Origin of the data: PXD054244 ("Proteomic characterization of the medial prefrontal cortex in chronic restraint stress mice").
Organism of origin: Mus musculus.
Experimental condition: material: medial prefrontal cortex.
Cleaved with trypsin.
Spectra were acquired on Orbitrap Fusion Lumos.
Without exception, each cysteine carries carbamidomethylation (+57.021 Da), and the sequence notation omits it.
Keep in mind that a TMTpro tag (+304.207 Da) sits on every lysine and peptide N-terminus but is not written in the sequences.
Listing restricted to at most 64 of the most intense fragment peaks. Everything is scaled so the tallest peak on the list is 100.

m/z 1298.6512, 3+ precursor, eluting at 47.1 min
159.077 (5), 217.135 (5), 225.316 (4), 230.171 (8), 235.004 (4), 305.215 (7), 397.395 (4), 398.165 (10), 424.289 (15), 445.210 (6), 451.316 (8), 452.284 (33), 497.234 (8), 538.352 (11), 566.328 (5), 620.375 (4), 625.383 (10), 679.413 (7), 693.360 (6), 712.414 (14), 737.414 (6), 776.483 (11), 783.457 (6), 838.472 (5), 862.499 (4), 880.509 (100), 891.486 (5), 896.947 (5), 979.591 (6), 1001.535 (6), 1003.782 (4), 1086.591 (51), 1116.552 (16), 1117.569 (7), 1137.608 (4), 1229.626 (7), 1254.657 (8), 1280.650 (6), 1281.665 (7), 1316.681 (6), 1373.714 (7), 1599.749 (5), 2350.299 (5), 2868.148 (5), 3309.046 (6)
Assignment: FPTSTYDLSGPEGPGPFEASQSAESAVPASSSK, probable
Mods: only the fixed ones; Formula: C159[13C]14H263N37[15N]4O60; From protein: Microtubule-associated protein 1A (Map1a, Q9QYR6); Position in protein: 767-799; Protein's organism: Mus musculus
Fragment ions: 159.077 int AS | 305.215 whole tag | 424.289 a1 | 445.210 int PFEA | 451.316 y1 | 452.284 b1 | 538.352 y2 | 625.383 y3 | 712.414 y4 | 737.414 b4 | 783.457 y5 | 838.472 b5 | 862.499 y6-H2O | 880.509 y6 | 979.591 y7 | 1001.535 b6 | 1116.552 b7 | 1229.626 b8 | 1280.650 y24-H2O²⁺ | 1316.681 b9 | 1373.714 b10